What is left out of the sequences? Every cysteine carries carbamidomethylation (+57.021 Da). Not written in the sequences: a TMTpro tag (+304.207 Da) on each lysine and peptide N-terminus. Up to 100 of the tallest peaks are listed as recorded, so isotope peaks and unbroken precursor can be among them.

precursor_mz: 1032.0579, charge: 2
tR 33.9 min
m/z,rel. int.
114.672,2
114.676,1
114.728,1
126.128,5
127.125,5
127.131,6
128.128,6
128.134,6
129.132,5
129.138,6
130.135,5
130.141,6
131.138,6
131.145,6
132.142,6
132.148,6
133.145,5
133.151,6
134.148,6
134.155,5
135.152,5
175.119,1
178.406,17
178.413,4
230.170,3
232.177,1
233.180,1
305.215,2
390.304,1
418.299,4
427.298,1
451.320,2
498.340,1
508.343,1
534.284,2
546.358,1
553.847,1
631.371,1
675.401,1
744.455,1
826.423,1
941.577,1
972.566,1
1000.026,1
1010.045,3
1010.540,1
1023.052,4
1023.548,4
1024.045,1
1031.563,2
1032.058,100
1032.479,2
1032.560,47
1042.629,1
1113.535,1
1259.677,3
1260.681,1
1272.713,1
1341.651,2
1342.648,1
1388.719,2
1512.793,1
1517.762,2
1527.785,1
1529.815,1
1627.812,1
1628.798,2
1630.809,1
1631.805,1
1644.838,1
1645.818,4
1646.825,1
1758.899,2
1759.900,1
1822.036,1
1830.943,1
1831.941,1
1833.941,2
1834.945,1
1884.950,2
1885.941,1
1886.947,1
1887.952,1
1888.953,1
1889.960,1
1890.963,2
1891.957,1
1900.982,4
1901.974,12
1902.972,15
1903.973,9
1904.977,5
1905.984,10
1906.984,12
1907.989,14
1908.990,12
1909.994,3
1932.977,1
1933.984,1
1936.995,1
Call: IQEEGTEVELTGK, carrying a sodium ion in place of a proton (+21.982 Da) at an undetermined site - 0.90
Source protein: Alpha-2-macroglobulin (A2M, Q7SIH1) | Observed mass: 2062.101 Da
Explained peaks: 451.320 y1; 508.343 y2; 972.566 y6; 1259.677 y9; 1388.719 y10; 1517.762 y11; 1645.818 y12; 418.299 b1; 546.358 b2; 675.401 b3; 1341.651 b9; 1627.812 y12-H2O; 1628.798 y12-NH3; 390.304 a1; 1023.052 precursor-H2O^2; 1032.058 precursor^2; 305.215 tag ion; 126.128 reporter; 127.125 reporter; 127.131 reporter; 128.128 reporter; 128.134 reporter; 129.132 reporter; 129.138 reporter; 130.135 reporter; 130.141 reporter; 131.138 reporter; 131.145 reporter; 132.142 reporter; 132.148 reporter; 133.145 reporter; 133.151 reporter; 134.148 reporter; 134.155 reporter; 135.152 reporter; 1023.548 precursor-H2O^2 13C; 1024.045 precursor-H2O^2 13C2; 1032.560 precursor^2 13C; 1260.681 y9 13C; 1342.648 b9 13C; 1646.825 y12 13C

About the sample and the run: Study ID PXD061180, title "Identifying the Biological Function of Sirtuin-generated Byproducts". The sample was sourced from Homo sapiens. Sample conditions: strain: HCT116; material: cell lysate; extract: soluble fraction after 48-58 °C heat gradient; multiplexed treatments: water control, O-acetyl-ADP-ribose, ADP-ribose, nicotinamide, NAD, AMP (1 mM each). Enzymatic digestion was performed using trypsin. Setup: Orbitrap Fusion Lumos, HCD.